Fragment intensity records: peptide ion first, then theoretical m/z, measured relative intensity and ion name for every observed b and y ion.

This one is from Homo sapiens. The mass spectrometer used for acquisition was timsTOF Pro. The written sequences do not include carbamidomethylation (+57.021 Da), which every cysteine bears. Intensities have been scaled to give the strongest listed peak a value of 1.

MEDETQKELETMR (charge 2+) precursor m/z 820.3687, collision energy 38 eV
{407.207, 0.423} "y3"
{649.334, 0.584} "y5"
{778.376, 1.000} "y6"
{906.471, 0.445} "y7"
{991.404, 0.467} "b8"
{1034.530, 1.000} "y8"
{1233.530, 0.277} "b10"
{1379.647, 0.380} "y11"

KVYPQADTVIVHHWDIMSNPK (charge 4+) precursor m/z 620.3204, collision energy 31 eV
{391.234, 0.864} "b3"
{488.287, 0.667} "b4"
{495.739, 1.000} "y8 2+"
{564.269, 0.408} "y9 2+"
{576.281, 0.544} "y5"
{616.345, 0.538} "b5"
{632.798, 0.660} "y10 2+"
{682.332, 0.640} "y11 2+"
{687.382, 0.231} "b6"
{738.874, 0.810} "y12 2+"
{788.409, 0.578} "y13 2+"
{802.409, 0.408} "b7"
{804.392, 0.401} "y7"
{838.932, 0.483} "y14 2+"
{895.455, 0.381} "b15 2+"
{903.457, 0.231} "b8"
{990.471, 0.463} "y8"
{1127.530, 0.571} "y9"
{1264.589, 0.408} "y10"

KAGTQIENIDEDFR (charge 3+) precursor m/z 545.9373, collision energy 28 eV
{322.187, 0.579} "y2"
{486.267, 0.526} "b5"
{566.257, 0.816} "y4"
{599.351, 1.000} "b6"
{639.802, 0.658} "y10 2+"
{657.812, 0.355} "b12 2+"
{681.284, 0.816} "y5"
{718.836, 0.619} "y12 2+"
{794.368, 0.138} "y6"
{842.437, 0.296} "b8"
{908.411, 0.415} "y7"
{1037.453, 0.224} "y8"

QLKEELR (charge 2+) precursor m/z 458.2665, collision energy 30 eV
{288.203, 0.570} "y2"
{417.246, 0.401} "y3"
{546.288, 1.000} "y4"
{674.383, 0.582} "y5"
{741.414, 0.459} "b6"
{787.467, 0.360} "y6"

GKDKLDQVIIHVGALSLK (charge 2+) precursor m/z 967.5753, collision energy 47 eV
{301.151, 0.895} "b3"
{588.372, 0.884} "y6"
{657.357, 0.895} "b6"
{687.440, 0.432} "y7"
{785.415, 0.442} "b7"
{824.499, 1.000} "y8"
{884.484, 0.726} "b8"
{937.583, 0.316} "y9"
{997.568, 0.242} "b9"
{1050.667, 0.516} "y10"
{1110.652, 0.211} "b10"

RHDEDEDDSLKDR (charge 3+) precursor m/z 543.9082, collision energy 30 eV
{269.622, 0.647} "b4 2+"
{367.196, 0.583} "y6 2+"
{409.194, 0.558} "b3"
{418.241, 0.410} "y3"
{424.709, 0.526} "y7 2+"
{449.170, 0.949} "b7 2+"
{489.230, 0.570} "y8 2+"
{531.325, 0.776} "y4"
{538.237, 0.667} "b4"
{611.265, 0.647} "y10 2+"
{618.357, 0.596} "y5"
{653.264, 0.859} "b5"
{733.384, 0.564} "y6"
{737.308, 1.000} "y12 2+"
{782.306, 0.385} "b6"
{848.411, 0.429} "y7"
{897.333, 0.346} "b7"
{977.453, 0.564} "y8"
{1012.360, 0.404} "b8"
{1092.480, 0.711} "y9"
{1099.392, 0.301} "b9"

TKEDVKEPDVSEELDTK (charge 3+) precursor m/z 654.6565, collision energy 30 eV
{230.150, 0.509} "b2"
{359.193, 0.274} "b3"
{415.716, 0.812} "b7 2+"
{474.219, 0.823} "b4"
{521.756, 0.303} "b9 2+"
{566.772, 0.389} "y10 2+"
{573.288, 0.366} "b5"
{605.314, 0.617} "y5"
{695.341, 0.177} "y12 2+"
{701.383, 0.343} "b6"
{734.357, 0.480} "y6"
{743.849, 0.491} "b13 2+"
{744.875, 0.366} "y13 2+"
{802.388, 0.383} "y14 2+"
{821.389, 1.000} "y7"
{830.425, 0.229} "b7"
{857.905, 0.474} "b15 2+"
{866.910, 0.743} "y15 2+"
{920.457, 0.337} "y8"
{1042.505, 0.514} "b9"
{1132.537, 0.497} "y10"

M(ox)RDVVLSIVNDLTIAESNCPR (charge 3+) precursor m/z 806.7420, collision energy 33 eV
{465.758, 0.706} "b8 2+"
{546.245, 0.171} "y4"
{617.308, 0.652} "b5"
{629.827, 0.562} "b11 2+"
{730.392, 0.834} "b6"
{793.435, 0.449} "b14 2+"
{801.401, 1.000} "y14 2+"
{833.357, 0.150} "y7"
{946.441, 0.278} "y8"
{1029.576, 0.369} "b9"
{1047.489, 0.551} "y9"
{1472.778, 0.406} "b13"

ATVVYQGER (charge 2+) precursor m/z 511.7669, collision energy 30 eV
{361.183, 0.090} "y3"
{489.242, 0.153} "y4"
{652.305, 1.000} "y5"
{662.351, 0.152} "b6"
{751.373, 0.480} "y6"
{850.442, 0.542} "y7"
{951.489, 0.093} "y8"